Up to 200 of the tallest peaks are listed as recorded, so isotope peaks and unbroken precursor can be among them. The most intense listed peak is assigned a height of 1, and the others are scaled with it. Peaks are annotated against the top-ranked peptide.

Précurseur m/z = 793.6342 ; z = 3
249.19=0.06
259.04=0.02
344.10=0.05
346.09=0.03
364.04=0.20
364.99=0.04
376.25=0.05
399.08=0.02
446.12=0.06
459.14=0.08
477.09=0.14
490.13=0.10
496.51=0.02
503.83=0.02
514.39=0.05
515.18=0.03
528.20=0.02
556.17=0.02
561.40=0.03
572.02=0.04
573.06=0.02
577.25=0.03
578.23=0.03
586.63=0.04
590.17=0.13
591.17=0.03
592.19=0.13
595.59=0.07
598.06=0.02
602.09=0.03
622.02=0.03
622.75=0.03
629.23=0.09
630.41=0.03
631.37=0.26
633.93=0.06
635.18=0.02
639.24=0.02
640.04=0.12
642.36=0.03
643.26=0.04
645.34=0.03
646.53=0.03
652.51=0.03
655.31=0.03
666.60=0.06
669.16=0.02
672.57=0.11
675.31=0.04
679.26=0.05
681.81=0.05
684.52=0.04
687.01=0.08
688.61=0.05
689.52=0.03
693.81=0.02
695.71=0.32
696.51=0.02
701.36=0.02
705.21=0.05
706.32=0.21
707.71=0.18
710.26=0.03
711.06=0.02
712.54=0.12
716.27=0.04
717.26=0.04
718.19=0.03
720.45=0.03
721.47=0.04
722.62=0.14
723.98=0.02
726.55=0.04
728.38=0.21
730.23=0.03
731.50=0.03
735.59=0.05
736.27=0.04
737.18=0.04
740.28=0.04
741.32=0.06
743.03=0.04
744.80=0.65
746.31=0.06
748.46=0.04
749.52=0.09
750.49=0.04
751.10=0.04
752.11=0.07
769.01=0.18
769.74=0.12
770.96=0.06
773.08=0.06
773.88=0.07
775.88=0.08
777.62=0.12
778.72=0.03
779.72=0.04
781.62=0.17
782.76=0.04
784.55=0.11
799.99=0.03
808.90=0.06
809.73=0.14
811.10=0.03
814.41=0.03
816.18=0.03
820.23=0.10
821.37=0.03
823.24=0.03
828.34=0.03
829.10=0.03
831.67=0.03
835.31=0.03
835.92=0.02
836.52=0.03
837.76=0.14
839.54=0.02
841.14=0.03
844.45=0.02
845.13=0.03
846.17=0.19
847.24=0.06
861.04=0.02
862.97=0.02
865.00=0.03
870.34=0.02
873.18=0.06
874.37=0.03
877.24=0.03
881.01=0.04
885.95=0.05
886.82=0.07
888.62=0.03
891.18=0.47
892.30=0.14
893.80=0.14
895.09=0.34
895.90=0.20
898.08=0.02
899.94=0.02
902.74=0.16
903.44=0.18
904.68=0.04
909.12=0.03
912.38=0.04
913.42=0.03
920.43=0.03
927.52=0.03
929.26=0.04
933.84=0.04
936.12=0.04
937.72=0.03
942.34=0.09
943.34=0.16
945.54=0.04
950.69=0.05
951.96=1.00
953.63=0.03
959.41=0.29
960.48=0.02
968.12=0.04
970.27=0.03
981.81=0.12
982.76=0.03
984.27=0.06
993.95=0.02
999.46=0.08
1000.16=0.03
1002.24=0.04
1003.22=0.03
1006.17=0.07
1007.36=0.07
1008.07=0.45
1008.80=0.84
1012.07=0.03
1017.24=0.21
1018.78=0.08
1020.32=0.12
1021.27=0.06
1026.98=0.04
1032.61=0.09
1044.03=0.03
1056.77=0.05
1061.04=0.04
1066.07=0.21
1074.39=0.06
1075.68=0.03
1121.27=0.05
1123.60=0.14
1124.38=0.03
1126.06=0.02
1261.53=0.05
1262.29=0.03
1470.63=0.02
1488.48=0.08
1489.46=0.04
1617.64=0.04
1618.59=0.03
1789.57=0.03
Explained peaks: 364.04 y3 | 477.09 y4 | 590.17 y5 | 705.21 y6 | 891.18 y8 | 1020.32 y9 | 490.13 b2 | 1488.48 b12 | 744.80 b12++ | 1617.64 b13 | 809.73 b13++ | 837.76 b14++ | 1789.57 b15 | 895.09 b15++ | 951.96 b16++ | 1008.80 b17++ | 1066.07 b18++ | 1123.60 b19++ | 631.37 b11-H3PO4++ | 695.71 b12-H3PO4++ | 846.17 b15-H3PO4++ | 902.74 b16-H3PO4++ | 959.41 b17-H3PO4++ | 999.46 b17-H2O++ | 1017.24 b18-H3PO4++ | 629.23 a3 | 364.99 y3 iso1 | 591.17 y5 iso1 | 892.30 y8 iso1 | 1021.27 y9 iso1 | 1489.46 b12 iso1 | 1618.59 b13 iso1
ID: [TMT6plex]-MES[Phospho]EGGADDSAEEGDLLDDD 70%; or [TMT6plex]-MESEGGADDS[Phospho]AEEGDLLDDD 20%
Protein's organism: Homo sapiens
Neutral mass: 2377.881 Da

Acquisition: Sampled organism(s): Homo sapiens. Conditions of this sample: strain: HEK293T; material: cells; extract: phosphopeptide enrichment (Fe-NTA); fraction: 1. Enzyme used for proteolysis: trypsin. Which instrument and fragmentation? Orbitrap Fusion Lumos and CID. MS2 resolution: low (0.5 m/z tolerance).